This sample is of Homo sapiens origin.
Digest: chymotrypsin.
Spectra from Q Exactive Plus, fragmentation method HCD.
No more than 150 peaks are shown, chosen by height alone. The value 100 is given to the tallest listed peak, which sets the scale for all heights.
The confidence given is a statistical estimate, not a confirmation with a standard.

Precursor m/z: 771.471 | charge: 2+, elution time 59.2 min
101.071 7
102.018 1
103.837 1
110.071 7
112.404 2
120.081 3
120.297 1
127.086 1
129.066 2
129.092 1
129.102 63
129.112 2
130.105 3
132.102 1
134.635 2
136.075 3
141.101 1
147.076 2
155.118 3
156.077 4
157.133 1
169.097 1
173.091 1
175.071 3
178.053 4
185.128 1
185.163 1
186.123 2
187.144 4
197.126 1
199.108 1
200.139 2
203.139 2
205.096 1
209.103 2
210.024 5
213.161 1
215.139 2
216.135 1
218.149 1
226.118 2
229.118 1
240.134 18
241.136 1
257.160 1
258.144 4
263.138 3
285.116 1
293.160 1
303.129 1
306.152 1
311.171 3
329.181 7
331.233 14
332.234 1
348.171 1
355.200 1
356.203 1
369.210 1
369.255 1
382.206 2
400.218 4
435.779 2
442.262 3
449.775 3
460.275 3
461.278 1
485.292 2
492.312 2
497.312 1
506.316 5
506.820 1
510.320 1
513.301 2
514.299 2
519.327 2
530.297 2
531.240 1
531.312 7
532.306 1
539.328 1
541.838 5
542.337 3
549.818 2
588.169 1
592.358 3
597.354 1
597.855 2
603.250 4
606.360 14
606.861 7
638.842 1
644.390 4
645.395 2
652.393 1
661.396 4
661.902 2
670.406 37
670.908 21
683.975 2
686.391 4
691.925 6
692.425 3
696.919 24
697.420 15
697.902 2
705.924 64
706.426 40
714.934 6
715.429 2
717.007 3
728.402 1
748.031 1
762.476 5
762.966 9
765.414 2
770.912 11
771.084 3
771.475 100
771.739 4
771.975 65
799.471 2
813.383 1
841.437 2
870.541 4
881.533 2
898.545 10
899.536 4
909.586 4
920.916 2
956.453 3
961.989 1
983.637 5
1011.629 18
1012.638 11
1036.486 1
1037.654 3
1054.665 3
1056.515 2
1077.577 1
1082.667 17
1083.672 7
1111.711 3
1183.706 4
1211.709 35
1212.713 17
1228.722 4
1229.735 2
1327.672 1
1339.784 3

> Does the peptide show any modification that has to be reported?
No, there is none to report.

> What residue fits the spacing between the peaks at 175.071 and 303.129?
A residue mass of 128.059, that of glutamine (Q), matches the observed gap of 128.058.

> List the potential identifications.
SSQKVRLVIAEKAL - very high, 99%

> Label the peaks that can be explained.
imm Q	101.071
imm R	129.112
y1	132.102
a2	147.076
b2	175.071
y2-H2O	185.128
internal LV-CO	185.163
internal KA	200.139
y2	203.139
internal LV	213.161
internal EK-H2O	240.134
internal EK-H2O 13C	241.136
internal QK	257.160
internal EK	258.144
b3-H2O	285.116
b3	303.129
internal AEK-H2O	311.171
internal AEK	329.181
y3	331.233
y3 13C	332.234
internal AEKA	400.218
y4-H2O	442.262
b8++	449.775
y4	460.275
y4 13C	461.278
b9-H2O++	497.312
b9++	506.316
b9++ 13C	506.820
y5-H2O	513.301
b5	530.297
y5	531.312
b10++	541.838
b10++ 13C	542.337
b11-H2O++	597.354
b11-H2O++ 13C	597.855
b11++	606.360
b11++ 13C	606.861
y6	644.390
y6 13C	645.395
b12-H2O++	661.396
b12-H2O++ 13C	661.902
b12++	670.406
b12++ 13C	670.908
b6	686.391
b13-H2O++	696.919
b13-H2O++ 13C	697.420
b13++	705.924
b13++ 13C	706.426
prec-NH3++	762.966
prec++	771.475
prec++ 13C	771.975
b7	799.471
b8	898.545
a9	983.637
b9	1011.629
b9 13C	1012.638
a10	1054.665
b10	1082.667
b10 13C	1083.672
y10	1111.711
a11	1183.706
b11	1211.709
b11 13C	1212.713

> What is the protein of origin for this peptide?
Ganglioside-induced differentiation-associated protein 1 (GDAP1, Q8TB36), residues 36 to 49.